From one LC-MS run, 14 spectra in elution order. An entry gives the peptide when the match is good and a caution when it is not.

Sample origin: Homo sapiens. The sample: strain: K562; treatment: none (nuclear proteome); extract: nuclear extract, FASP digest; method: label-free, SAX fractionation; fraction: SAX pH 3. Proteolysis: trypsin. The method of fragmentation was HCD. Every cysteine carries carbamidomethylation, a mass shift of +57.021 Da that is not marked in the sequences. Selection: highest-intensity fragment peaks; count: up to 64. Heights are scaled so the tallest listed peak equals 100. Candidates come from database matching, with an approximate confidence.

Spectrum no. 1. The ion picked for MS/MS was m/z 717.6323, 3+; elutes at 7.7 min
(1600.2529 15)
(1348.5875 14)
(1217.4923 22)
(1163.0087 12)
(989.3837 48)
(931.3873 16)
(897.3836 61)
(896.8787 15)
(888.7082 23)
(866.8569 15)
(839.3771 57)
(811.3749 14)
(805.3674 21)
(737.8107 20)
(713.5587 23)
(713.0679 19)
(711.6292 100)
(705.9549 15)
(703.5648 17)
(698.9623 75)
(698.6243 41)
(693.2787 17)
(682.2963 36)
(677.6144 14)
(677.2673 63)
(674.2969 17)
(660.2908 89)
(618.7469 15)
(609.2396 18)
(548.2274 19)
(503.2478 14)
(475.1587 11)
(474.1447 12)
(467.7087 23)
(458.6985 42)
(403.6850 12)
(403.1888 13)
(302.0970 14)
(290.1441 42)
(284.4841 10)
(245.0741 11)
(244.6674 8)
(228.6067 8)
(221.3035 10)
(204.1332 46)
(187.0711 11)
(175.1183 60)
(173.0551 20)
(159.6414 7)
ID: GN[+0.9840]GEDGKEKGEDEKEEEDR (confidence 0.90)
Modified residues: deamidation on N2; Calculated monoisotopic mass: 2149.8883 Da; Backbone bonds with an ion: 13 of 18; Protein: High mobility group nucleosome-binding domain-containing protein 5 (HMGN5, P82970); Location: 184-202; Order not fixed by the main ion series: G3-E4, G6-E8, G10-D12
Assigned peaks:
173.0551 b2
175.1183 y1
187.0711 int GE
245.0741 int ED
290.1441 y2
302.0970 int N[+0.9840]GE
403.1888 y6++
458.6985 b9++
467.7087 y7++
474.1447 b5
548.2274 y4
609.2396 b12++
677.2673 y5
682.2963 y11++
698.6243 y18+++
698.9623 y18+++ iso1
711.6292 precursor-H2O+++
737.8107 b14++
805.3674 y6
839.3771 y14++
866.8569 b16++
896.8787 y15++
931.3873 b17++
1217.4923 b12

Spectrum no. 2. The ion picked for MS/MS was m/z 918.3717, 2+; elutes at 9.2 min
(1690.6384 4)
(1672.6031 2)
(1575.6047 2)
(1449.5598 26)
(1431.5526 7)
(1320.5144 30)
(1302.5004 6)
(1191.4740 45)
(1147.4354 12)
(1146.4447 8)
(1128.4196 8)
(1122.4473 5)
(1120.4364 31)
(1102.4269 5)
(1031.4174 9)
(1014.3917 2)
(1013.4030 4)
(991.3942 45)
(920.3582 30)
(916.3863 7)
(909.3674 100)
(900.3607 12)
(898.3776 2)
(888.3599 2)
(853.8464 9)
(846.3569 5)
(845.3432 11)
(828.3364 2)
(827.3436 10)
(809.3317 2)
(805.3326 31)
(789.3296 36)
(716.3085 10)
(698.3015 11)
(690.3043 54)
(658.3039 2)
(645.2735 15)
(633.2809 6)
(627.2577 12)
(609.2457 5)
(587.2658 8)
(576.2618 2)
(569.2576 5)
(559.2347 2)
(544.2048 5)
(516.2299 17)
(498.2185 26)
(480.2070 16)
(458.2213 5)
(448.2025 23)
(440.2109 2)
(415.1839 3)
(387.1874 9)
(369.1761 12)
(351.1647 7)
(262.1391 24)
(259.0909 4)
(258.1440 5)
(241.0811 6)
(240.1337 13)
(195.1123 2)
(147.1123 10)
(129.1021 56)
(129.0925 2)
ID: EEKEEAEADDGGQGEDK (confidence 0.99)
Modified residues: none; Calculated monoisotopic mass: 1834.7341 Da; Backbone bonds with an ion: 15 of 16; Protein: Midasin (MDN1, Q9NU22); Location: 4832-4848; Order not fixed by the main ion series: G14-E15
Assigned peaks:
129.1021 y1-H2O
147.1123 y1
240.1337 int EK-H2O
241.0811 b2-H2O
258.1440 int EK
259.0909 b2
262.1391 y2
369.1761 b3-H2O
387.1874 b3
448.2025 y4
458.2213 int KEEA
498.2185 b4-H2O
516.2299 b4
559.2347 y5-NH3
576.2618 y5
627.2577 b5-H2O
633.2809 y6
645.2735 b5
690.3043 y7
698.3015 b6-H2O
716.3085 b6
789.3296 y15++
805.3326 y8
827.3436 b7-H2O
845.3432 b7
853.8464 y16++
898.3776 b8-H2O
909.3674 precursor-H2O++
916.3863 b8
920.3582 y9
991.3942 y10
1013.4030 b9-H2O
1014.3917 b9-NH3
1031.4174 b9
1102.4269 y11-H2O
1120.4364 y11
1146.4447 b10
1191.4740 y12
1302.5004 y13-H2O
1320.5144 y13
1431.5526 y14-H2O
1449.5598 y14
1672.6031 b16-NH3

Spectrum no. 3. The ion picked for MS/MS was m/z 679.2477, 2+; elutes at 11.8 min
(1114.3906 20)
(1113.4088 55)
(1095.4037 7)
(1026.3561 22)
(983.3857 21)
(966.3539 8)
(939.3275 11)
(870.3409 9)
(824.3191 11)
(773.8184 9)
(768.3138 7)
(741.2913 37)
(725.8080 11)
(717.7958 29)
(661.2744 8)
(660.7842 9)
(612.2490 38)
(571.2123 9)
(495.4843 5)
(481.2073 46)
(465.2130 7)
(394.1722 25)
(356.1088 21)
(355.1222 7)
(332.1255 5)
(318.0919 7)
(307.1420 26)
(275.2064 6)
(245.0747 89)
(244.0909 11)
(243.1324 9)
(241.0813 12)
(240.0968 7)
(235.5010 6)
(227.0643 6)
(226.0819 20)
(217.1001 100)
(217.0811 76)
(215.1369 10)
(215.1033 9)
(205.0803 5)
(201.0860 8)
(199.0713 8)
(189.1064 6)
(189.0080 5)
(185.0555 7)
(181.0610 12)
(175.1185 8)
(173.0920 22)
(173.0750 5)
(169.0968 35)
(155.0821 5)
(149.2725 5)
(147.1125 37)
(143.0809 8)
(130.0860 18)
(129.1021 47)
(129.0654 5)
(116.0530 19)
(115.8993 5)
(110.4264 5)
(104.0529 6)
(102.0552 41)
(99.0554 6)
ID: DEENQ[+0.9840]EMSSCK (confidence 0.65); or DEEN[+0.9840]QEMSSCK (confidence 0.35)
The site of the modification is ambiguous.
Protein: Nibrin (NBN, O60934); Location: 469-479
Assigned peaks, taking the likeliest candidate:
102.0552 imm(E)
104.0529 imm(M)
129.1021 y1-H2O
130.0860 y1-NH3
147.1125 y1
217.0811 a2
226.0819 int EN-H2O
227.0643 b2-H2O
244.0909 int EN
245.0747 b2
307.1420 y2
356.1088 b3-H2O
394.1722 y3
481.2073 y4
612.2490 y5
741.2913 y6
870.3409 y7
966.3539 y8-H2O
1095.4037 y9-H2O
1113.4088 y9

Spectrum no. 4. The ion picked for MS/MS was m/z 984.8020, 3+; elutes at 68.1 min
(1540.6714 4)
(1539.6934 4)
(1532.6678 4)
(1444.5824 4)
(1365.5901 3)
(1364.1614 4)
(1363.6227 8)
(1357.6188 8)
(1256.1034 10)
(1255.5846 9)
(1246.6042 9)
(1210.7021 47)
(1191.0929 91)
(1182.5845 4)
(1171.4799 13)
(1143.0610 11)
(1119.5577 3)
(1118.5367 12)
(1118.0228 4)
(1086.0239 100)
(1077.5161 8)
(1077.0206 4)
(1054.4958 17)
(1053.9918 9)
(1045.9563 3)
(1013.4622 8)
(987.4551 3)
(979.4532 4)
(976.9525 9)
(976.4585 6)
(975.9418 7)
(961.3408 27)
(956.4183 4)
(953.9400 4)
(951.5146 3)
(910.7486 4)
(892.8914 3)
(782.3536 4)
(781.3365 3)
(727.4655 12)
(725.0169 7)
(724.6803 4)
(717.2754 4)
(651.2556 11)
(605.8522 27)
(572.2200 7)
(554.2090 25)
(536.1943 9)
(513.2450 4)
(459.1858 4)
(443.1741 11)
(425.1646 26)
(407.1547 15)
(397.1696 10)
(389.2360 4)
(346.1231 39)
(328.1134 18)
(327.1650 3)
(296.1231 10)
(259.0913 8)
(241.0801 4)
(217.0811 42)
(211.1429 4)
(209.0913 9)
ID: EPSEEPLPMETEEEDPKEEPIKEIK (confidence 0.90)
Modified residues: none; Calculated monoisotopic mass: 2951.3845 Da; Backbone bonds with an ion: 6 of 24; Protein: Transcription elongation regulator 1 (TCERG1, O14776); Location: 479-503; Order not fixed by the main ion series: E1-E4, P6-L7, P8-D15, P16-E19, P20-K22, E23-K25
Assigned peaks:
209.0913 b2-H2O
211.1429 int PL
217.0811 int SE
241.0801 int EE-H2O
259.0913 int EE
296.1231 b3-H2O
328.1134 int SEE-H2O
346.1231 int SEE
389.2360 y3
425.1646 b4-H2O
443.1741 b4
459.1858 int PMET
554.2090 b5-H2O
572.2200 b5
605.8522 y10++
651.2556 b6-H2O
717.2754 int PMETEE
727.4655 y6
782.3536 b7
1077.0206 y18-H2O++
1077.5161 y18-NH3++
1086.0239 y18++
1182.5845 y20-NH3++
1191.0929 y20++
1210.7021 y10
1246.6042 y21-H2O++

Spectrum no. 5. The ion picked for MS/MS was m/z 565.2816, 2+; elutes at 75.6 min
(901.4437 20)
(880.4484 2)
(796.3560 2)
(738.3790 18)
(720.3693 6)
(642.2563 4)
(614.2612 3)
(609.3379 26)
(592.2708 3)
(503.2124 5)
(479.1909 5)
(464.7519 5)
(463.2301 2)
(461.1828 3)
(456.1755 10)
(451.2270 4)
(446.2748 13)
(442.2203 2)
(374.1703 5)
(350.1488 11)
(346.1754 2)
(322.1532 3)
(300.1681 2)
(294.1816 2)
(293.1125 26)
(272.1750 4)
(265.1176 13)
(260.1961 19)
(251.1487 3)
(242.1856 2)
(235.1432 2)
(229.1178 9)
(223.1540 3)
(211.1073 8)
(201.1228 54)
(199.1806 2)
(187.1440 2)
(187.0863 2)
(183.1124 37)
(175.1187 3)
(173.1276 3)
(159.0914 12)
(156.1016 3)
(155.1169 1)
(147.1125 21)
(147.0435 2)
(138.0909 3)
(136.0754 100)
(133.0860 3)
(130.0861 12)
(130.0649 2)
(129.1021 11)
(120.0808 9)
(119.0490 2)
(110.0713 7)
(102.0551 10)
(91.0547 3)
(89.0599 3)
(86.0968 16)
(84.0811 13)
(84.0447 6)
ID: EVYEYWIK (confidence 0.99)
Modified residues: none; Calculated monoisotopic mass: 1128.5492 Da; Backbone bonds with an ion: 6 of 7; Protein: Enhancer of polycomb homolog 1 (EPC1, Q9H2F5); Location: 173-180; Order not fixed by the main ion series: E1-V2
Assigned peaks:
84.0447 imm(E-H2O)
84.0811 imm(K-NH3)
86.0968 imm(L/I)
102.0551 a1
129.1021 y1-H2O
130.0861 y1-NH3
136.0754 imm(Y)
147.1125 y1
159.0914 imm(W)
201.1228 a2
211.1073 b2-H2O
229.1178 b2
242.1856 y2-H2O
260.1961 y2
265.1176 int YE-CO
272.1750 int WI-CO
293.1125 int YE
300.1681 int WI
322.1532 int YW-CO
350.1488 int YW
374.1703 b3-H2O
442.2203 y6-H2O++
446.2748 y3
451.2270 y6++
456.1755 int YEY
461.1828 int EYW-H2O
463.2301 int YWI
479.1909 int EYW
503.2124 b4-H2O
592.2708 int EYWI
609.3379 y4
642.2563 int YEYW
720.3693 y5-H2O
738.3790 y5
901.4437 y6

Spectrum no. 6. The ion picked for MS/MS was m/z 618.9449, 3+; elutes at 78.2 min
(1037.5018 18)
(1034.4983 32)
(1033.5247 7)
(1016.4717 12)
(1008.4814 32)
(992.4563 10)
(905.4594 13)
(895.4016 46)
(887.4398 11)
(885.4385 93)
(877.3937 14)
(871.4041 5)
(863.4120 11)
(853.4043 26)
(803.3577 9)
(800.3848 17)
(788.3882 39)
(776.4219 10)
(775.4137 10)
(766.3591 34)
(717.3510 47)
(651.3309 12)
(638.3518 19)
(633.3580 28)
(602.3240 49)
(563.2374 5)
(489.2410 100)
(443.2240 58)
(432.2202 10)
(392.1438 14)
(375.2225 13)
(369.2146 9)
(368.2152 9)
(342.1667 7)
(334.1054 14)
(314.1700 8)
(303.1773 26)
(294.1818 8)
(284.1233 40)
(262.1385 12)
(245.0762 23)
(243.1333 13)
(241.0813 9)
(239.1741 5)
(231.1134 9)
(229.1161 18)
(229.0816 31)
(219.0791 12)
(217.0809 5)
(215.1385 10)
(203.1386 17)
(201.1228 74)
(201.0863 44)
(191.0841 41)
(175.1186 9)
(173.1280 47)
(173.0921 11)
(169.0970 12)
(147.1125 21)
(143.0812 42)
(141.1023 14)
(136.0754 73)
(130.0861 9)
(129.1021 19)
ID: SMDEFTASTPADLGEAGR (confidence 0.99)
Modified residues: none; Calculated monoisotopic mass: 1853.8102 Da; Backbone bonds with an ion: 10 of 17; Protein: Wings apart-like protein homolog (WAPL, Q7Z5K2); Location: 380-397; Order not fixed by the main ion series: S1-M2, E4-T9, A16-G17
Assigned peaks:
175.1186 y1
191.0841 a2
219.0791 b2
284.1233 int PAD
303.1773 y3
334.1054 b3
392.1438 int DEF
432.2202 y4
443.2240 y9++
489.2410 y5
602.3240 y6
717.3510 y7
788.3882 y8
885.4385 y9

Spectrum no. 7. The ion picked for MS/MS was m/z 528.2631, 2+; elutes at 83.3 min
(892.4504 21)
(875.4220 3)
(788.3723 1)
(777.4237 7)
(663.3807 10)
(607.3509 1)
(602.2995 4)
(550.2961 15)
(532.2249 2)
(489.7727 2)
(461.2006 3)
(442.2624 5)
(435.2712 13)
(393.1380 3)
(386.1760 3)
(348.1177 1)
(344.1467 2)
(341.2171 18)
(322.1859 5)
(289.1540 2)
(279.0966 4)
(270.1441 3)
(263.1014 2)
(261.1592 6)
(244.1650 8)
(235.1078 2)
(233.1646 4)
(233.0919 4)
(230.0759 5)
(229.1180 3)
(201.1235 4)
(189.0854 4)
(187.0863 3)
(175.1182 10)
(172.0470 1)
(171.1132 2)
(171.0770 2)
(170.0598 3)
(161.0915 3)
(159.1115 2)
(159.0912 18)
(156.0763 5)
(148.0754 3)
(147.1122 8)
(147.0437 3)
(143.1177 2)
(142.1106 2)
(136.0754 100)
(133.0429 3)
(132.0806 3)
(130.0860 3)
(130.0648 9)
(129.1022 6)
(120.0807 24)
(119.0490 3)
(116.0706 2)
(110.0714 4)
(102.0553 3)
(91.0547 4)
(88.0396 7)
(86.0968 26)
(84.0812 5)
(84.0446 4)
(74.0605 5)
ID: YN[+0.9840]NLDLFR (confidence 0.99)
Modified residues: deamidation on N2; Calculated monoisotopic mass: 1054.5084 Da; Backbone bonds with an ion: 7 of 7; Protein: Zinc finger C3H1 domain-containing protein (ZFC3H1, O60293); Location: 1708-1715; Order not fixed by the main ion series: none
Assigned peaks:
86.0968 imm(L/I)
88.0396 imm(D)
120.0807 imm(F)
136.0754 imm(Y)
175.1182 y1
201.1235 int LD-CO
229.1180 int LD
230.0759 int N[+0.9840]N
233.1646 int LF-CO
261.1592 int LF
279.0966 b2
322.1859 y2
393.1380 b3
435.2712 y3
550.2961 y4
663.3807 y5
777.4237 y6
875.4220 y7-NH3
892.4504 y7

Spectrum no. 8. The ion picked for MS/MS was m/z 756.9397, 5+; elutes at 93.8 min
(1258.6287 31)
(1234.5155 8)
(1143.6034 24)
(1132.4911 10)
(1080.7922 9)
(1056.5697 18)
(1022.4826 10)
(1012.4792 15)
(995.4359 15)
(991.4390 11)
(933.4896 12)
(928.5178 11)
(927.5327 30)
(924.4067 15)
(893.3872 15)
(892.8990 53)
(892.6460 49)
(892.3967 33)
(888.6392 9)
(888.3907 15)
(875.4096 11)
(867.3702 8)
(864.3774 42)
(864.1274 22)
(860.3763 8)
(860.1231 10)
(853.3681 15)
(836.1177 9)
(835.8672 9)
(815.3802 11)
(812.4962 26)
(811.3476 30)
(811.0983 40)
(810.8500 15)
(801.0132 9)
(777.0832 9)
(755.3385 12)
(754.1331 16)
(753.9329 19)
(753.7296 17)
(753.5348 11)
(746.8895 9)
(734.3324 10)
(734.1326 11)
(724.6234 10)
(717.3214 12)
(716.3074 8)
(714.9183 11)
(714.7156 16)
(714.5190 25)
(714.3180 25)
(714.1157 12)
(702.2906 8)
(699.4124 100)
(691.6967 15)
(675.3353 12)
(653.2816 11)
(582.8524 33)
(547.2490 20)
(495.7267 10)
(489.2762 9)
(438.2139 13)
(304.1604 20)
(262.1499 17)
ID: DVINVHMEELSNHWQEEQEKAEDDAEKNEER (confidence 0.90)
Modified residues: none; Calculated monoisotopic mass: 3779.6605 Da; Backbone bonds with an ion: 11 of 30; Protein: U11/U12 small nuclear ribonucleoprotein 48 kDa protein (SNRNP48, Q6IEG0); Location: 243-273; Order not fixed by the main ion series: D1-V2, I3-V5, H6-M7, E8-E19, E22-D23, A25-E26, N28-E29, E30-R31
Assigned peaks:
304.1604 y2
438.2139 y7++
495.7267 y8++
547.2490 y4
653.2816 y11++
675.3353 y5
714.1157 y29^5
714.3180 y29^5 iso1
714.5190 y29^5 iso2
714.7156 y29^5 iso3
717.3214 y12++
753.5348 precursor-NH3^5
753.7296 precursor-NH3^5 iso1
753.9329 precursor-NH3^5 iso2
754.1331 precursor-NH3^5 iso3
875.4096 y7
991.4390 y24+++
1080.7922 y26+++
1234.5155 y10

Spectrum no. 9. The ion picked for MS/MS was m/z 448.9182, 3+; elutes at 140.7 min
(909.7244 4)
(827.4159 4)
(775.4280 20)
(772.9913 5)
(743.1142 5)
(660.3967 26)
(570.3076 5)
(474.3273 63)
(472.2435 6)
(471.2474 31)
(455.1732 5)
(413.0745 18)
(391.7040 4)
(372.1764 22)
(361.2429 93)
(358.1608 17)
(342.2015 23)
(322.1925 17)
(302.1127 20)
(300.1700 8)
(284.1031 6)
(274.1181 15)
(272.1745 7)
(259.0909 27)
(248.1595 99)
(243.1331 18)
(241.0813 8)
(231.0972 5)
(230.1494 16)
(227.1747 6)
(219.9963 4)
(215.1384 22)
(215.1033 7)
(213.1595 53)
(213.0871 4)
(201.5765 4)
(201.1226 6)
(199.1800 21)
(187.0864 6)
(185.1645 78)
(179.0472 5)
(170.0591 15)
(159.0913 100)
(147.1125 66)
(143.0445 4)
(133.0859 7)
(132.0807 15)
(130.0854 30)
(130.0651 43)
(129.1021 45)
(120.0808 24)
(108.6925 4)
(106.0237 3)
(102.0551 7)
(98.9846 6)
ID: VLEEVDWLITK (confidence 0.99)
Modified residues: none; Calculated monoisotopic mass: 1343.7337 Da; Backbone bonds with an ion: 8 of 10; Protein: Fanconi anemia group I protein (FANCI, Q9NVI1); Location: 1095-1105; Order not fixed by the main ion series: V1-L2, D6-W7
Assigned peaks:
102.0551 imm(E)
129.1021 y1-H2O
130.0854 y1-NH3
147.1125 y1
159.0913 imm(W)
185.1645 a2
199.1800 int LI-CO
213.1595 b2
215.1033 int VD
215.1384 int IT
227.1747 int LI
230.1494 y2-H2O
231.0972 int EE-CO
241.0813 int EE-H2O
243.1331 int LE
248.1595 y2
259.0909 int EE
272.1745 int WL-CO
274.1181 int DW-CO
300.1700 int WL
302.1127 int DW
322.1925 y5-NH3++
342.2015 b3
358.1608 int EEV
361.2429 y3
372.1764 int LEE
471.2474 b4
474.3273 y4
570.3076 b5
775.4280 y6

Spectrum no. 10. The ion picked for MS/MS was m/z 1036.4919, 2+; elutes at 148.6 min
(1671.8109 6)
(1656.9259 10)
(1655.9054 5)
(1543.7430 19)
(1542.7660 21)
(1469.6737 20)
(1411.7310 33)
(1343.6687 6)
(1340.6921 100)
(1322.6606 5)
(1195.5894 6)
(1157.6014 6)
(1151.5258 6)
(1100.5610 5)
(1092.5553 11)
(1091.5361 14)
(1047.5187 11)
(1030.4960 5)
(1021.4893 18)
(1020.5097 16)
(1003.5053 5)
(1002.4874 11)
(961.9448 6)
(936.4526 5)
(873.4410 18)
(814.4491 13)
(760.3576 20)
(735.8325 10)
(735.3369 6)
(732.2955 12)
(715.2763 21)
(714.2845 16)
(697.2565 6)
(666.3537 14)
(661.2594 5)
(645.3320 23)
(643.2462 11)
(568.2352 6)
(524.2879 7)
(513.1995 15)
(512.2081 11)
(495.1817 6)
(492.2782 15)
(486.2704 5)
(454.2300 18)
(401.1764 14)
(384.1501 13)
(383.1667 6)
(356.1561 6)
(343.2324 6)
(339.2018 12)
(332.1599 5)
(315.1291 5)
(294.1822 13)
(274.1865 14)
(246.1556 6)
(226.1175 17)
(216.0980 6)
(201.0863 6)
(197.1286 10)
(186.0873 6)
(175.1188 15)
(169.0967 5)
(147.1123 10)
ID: GGTNAEMAPQIDYTVMVFK (confidence 0.99)
Modified residues: none; Calculated monoisotopic mass: 2070.9754 Da; Backbone bonds with an ion: 9 of 18; Protein: RNA 3'-terminal phosphate cyclase (RTCA, O00442); Location: 123-141; Order not fixed by the main ion series: G1-T3, N4-A5, P9-I11, D12-V15, M16-V17
Assigned peaks:
147.1123 y1
169.0967 int AP
186.0873 int NA
201.0863 int AE
216.0980 b3
226.1175 int PQ
294.1822 y2
315.1291 int NAE
339.2018 int PQI
383.1667 b5-H2O
384.1501 b5-NH3
401.1764 b5
454.2300 int PQID
512.2081 b6-H2O
513.1995 b6-NH3
524.2879 y4
643.2462 b7-H2O
661.2594 b7
714.2845 b8-H2O
715.2763 b8-NH3
732.2955 b8
1002.4874 y8
1340.6921 y11
1411.7310 y12
1542.7660 y13
1671.8109 y14

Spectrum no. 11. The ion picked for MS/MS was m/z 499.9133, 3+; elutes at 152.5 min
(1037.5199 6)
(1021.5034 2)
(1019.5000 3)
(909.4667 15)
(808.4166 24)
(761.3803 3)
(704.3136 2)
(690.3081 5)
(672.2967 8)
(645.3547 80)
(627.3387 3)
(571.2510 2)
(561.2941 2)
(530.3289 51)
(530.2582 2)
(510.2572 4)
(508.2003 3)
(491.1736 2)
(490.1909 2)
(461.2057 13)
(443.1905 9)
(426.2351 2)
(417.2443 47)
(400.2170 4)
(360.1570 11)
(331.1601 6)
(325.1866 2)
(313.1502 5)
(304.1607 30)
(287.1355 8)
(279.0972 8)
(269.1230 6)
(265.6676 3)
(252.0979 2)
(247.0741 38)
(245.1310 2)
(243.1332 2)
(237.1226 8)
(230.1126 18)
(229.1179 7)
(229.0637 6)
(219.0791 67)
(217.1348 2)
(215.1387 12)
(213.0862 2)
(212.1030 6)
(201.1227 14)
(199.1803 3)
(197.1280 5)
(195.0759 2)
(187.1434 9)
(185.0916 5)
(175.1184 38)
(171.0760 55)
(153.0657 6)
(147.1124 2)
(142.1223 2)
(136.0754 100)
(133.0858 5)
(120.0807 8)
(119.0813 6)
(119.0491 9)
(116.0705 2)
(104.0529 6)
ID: DMLTQTYDLIER (confidence 0.99)
Modified residues: none; Calculated monoisotopic mass: 1496.7181 Da; Backbone bonds with an ion: 10 of 11; Protein: General transcription factor 3C polypeptide 1 (GTF3C1, Q12789); Location: 367-378; Order not fixed by the main ion series: D1-M2
Assigned peaks:
104.0529 imm(M)
136.0754 imm(Y)
175.1184 y1
187.1434 int LT-CO
197.1280 int LT-H2O
201.1227 int DL-CO
212.1030 int TQ-H2O
215.1387 int LT
217.1348 int ML-CO
219.0791 a2
229.0637 b2-H2O
229.1179 int DL
230.1126 int TQ
243.1332 int IE
245.1310 int ML
247.0741 b2
265.6676 y4++
279.0972 int YD
287.1355 y2-NH3
304.1607 y2
313.1502 int TQT-H2O
331.1601 int TQT
360.1570 b3
400.2170 y3-NH3
417.2443 y3
443.1905 b4-H2O
461.2057 b4
508.2003 int QTYD
510.2572 y8-H2O++
530.3289 y4
571.2510 b5-H2O
627.3387 y5-H2O
645.3547 y5
672.2967 b6-H2O
690.3081 b6
808.4166 y6
909.4667 y7
1037.5199 y8

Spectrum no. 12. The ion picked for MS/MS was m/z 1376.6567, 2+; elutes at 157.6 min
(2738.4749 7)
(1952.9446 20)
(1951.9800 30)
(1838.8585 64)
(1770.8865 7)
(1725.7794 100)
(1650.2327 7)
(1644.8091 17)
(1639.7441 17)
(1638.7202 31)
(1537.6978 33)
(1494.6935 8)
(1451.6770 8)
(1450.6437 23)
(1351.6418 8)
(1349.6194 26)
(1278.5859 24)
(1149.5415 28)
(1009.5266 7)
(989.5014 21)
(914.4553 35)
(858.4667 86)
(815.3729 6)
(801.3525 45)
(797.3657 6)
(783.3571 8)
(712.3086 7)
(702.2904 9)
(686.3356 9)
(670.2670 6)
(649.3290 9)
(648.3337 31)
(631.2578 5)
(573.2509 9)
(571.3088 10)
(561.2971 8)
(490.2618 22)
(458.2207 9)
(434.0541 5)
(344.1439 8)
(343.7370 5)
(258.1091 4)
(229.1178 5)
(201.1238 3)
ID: VEDLSDAAIISTSTAECMPISASIDR (confidence 0.99)
Modified residues: only the fixed ones; Calculated monoisotopic mass: 2751.2943 Da; Backbone bonds with an ion: 16 of 25; Protein: Biorientation of chromosomes in cell division protein 1-like 1 (BOD1L1, Q8NFC6); Location: 2321-2346; Order not fixed by the main ion series: V1-E2, L4-A8, P19-I20, S23-R26
Assigned peaks:
201.1238 a2
229.1178 b2
258.1091 int DAA
344.1439 b3
490.2618 y4
561.2971 y5
648.3337 y6
712.3086 b7-H2O
783.3571 b8-H2O
801.3525 b8
858.4667 y8
914.4553 b9
989.5014 y9
1009.5266 b10-H2O
1149.5415 y10
1278.5859 y11
1349.6194 y12
1450.6437 y13
1537.6978 y14
1638.7202 y15
1725.7794 y16
1838.8585 y17
1951.9800 y18

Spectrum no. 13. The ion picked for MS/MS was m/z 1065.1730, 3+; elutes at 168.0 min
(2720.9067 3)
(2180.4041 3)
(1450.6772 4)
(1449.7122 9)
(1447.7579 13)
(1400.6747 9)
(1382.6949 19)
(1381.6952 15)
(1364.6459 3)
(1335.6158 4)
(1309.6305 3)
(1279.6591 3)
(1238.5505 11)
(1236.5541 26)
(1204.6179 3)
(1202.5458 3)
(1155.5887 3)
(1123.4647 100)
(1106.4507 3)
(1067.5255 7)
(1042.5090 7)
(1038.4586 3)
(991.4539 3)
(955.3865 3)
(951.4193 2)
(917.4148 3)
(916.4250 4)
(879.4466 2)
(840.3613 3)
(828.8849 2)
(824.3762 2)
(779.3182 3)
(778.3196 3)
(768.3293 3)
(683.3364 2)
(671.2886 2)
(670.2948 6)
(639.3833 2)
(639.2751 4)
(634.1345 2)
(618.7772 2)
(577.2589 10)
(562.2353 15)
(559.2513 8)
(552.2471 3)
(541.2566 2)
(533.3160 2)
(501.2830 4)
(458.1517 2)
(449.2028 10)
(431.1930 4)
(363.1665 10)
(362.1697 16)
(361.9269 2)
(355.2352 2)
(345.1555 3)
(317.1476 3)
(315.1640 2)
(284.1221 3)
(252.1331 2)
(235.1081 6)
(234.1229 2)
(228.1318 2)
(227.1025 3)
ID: DVFSQPEISNEAVNLTNVLPADNSSTGCSK (confidence 0.90)
Modified residues: only the fixed ones; Calculated monoisotopic mass: 3192.4881 Da; Backbone bonds with an ion: 8 of 29; Protein: Zinc finger protein 40 (HIVEP1, P15822); Location: 1816-1845; Order not fixed by the main ion series: D1-F3, P6-N17, P20-S24, T26-K30
Assigned peaks:
227.1025 int PE
228.1318 int NL
235.1081 int FS
284.1221 int PAD
315.1640 int ISN
345.1555 int FSQ-H2O
362.1697 b3
363.1665 int FSQ
431.1930 b4-H2O
449.2028 b4
541.2566 int PEISN
552.2471 y5
559.2513 b5-H2O
562.2353 y11++
577.2589 b5
618.7772 y12++
639.2751 y6
1123.4647 y11
1236.5541 y12
1335.6158 y13
1364.6459 y26-NH3++

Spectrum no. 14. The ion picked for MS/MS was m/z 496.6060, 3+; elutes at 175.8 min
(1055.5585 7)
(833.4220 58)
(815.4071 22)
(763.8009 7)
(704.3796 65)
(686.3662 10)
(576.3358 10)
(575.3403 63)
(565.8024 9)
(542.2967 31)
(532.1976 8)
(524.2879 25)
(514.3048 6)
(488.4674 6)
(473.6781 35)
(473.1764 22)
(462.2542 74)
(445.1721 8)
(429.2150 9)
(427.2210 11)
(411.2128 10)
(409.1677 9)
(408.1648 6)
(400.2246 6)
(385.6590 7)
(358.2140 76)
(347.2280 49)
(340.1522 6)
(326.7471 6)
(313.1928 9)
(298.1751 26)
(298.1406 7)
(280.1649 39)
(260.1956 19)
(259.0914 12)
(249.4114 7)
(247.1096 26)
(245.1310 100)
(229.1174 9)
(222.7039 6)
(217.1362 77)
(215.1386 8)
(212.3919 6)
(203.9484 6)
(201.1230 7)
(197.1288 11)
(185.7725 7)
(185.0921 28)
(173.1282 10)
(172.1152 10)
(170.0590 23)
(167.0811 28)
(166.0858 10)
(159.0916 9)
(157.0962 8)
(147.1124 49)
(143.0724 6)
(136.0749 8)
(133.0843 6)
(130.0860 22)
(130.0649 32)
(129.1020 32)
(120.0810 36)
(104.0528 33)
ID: MIIPSLEELDSLK (confidence 0.99)
Modified residues: none; Calculated monoisotopic mass: 1486.7953 Da; Backbone bonds with an ion: 10 of 12; Protein: Nucleolar and spindle-associated protein 1 (NUSAP1, Q9BXS6); Location: 1-13; Order not fixed by the main ion series: M1-I2, P4-S5
Assigned peaks:
104.0528 imm(M)
129.1020 y1-H2O
130.0860 y1-NH3
147.1124 y1
157.0962 int PS-CO
167.0811 int PS-H2O
173.1282 int SL-CO
185.0921 int PS
201.1230 int SL
217.1362 a2
229.1174 int LD
245.1310 b2
259.0914 int EE
260.1956 y2
280.1649 int IPS-H2O
298.1751 int IPS
347.2280 y3
358.2140 b3
462.2542 y4
514.3048 a5
524.2879 b5-H2O
542.2967 b5
565.8024 y10++
575.3403 y5
686.3662 y6-H2O
704.3796 y6
815.4071 y7-H2O
833.4220 y7